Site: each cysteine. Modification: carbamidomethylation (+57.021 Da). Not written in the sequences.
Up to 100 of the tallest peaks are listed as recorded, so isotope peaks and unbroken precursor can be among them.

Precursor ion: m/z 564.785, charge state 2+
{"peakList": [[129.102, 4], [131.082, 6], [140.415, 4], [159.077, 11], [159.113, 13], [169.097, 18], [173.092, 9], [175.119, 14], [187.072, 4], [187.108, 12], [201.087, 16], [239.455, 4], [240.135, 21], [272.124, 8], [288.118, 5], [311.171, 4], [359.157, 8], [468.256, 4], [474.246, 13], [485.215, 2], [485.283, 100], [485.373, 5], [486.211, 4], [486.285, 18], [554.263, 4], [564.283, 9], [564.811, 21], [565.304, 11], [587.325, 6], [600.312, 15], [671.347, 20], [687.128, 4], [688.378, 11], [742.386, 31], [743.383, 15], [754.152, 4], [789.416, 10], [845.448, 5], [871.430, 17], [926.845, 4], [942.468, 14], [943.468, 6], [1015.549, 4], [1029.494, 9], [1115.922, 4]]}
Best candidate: VSAEAADPAAAR (prob. 0.99)
PTMs: none
Matched intensity: 75%
Bonds covered: 8 of 11
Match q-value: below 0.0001
Protein: D-Alanyl-D-alanine carboxypeptidase, S13 family (dacB, Q1LR32)
Residues: 50-61
Measured neutral mass: 1127.555 Da
Peaks accounted for: [(131.08, "int SA-CO"), (159.08, "int SA"), (159.11, "a2"), (169.10, "b2-H2O"), (173.09, "int AE-CO"), (175.12, "y1"), (187.07, "int AD"), (187.11, "b2"), (201.09, "int AE"), (240.14, "b3-H2O"), (272.12, "int AEA"), (288.12, "int SAE"), (311.17, "int PAAA"), (359.16, "int SAEA"), (468.26, "y5-NH3"), (485.28, "y5"), (486.29, "y5+i"), (600.31, "y6"), (671.35, "y7"), (742.39, "y8"), (743.38, "y8+i"), (871.43, "y9"), (942.47, "y10"), (943.47, "y10+i"), (1029.49, "y11")]

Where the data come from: The sample comes from Cupriavidus metallidurans CH34. Cupriavidus metallidurans CH34 and its plasmid-free derivative AE104 were challenged with a toxic metal mix or starved of metals with EDTA and compared with untreated controls. Label-free bottom-up proteomics measured the proteome changes after 3 hours (1.5 cell duplications), in soluble and membrane fractions. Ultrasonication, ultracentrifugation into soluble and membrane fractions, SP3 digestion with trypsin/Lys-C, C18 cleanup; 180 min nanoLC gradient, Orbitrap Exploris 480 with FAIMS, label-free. Sample details: medium: Tris-buffered mineral salt medium with sodium gluconate. The enzyme used for digestion was trypsin. Fragment spectra were generated by HCD and measured on Orbitrap Exploris 480.